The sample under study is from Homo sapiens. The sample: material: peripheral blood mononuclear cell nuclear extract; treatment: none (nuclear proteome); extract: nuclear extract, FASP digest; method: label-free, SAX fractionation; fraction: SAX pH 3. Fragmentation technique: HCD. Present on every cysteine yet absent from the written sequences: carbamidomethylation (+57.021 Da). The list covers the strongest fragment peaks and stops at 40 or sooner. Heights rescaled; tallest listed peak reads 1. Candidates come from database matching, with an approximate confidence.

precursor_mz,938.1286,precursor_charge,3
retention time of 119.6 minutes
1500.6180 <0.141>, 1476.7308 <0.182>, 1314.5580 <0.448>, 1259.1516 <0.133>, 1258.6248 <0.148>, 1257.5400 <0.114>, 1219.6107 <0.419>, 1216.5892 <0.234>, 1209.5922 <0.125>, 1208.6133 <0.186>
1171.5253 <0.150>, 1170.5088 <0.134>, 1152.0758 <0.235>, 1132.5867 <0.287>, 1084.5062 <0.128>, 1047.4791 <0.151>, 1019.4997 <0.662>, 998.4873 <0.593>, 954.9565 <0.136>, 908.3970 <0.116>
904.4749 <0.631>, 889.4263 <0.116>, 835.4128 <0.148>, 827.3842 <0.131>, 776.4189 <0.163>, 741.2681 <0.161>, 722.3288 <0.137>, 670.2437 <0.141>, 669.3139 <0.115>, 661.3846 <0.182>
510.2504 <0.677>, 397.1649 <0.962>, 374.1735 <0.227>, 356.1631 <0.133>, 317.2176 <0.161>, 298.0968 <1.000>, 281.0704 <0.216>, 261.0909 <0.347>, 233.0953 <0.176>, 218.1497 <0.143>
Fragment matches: 298.0968: b2 | 397.1649: b3 | 510.2504: b4 | 1019.4997: y11 | 904.4749: y10 | 1219.6107: y13 | 1132.5867: y12 | 1152.0758: y23 2+ | 1208.6133: y24 2+ | 661.3846: y7 | 776.4189: y8 | 317.2176: y3 | 835.4128: b7 | 218.1497: y2 | 722.3288: b6 | 954.9565: b17 2+
Leading candidate: CHVLPDLKEEDGSLSLDGADSTGVVAK, almost certain, 99%
PTMs: only the fixed ones; Molecular formula: C118H194N32O45S; Share of listed intensity explained: 57%; Cleavages seen: 13 of 26; From protein: Transcription intermediary factor 1-beta (TRIM28, Q13263); Organism: Homo sapiens; Precursor neutral mass: 2811.364 Da; Residues whose order the peaks leave open: C1-H2, P5-D6, K8-L14, G18-A19, S21-V24, A26-K27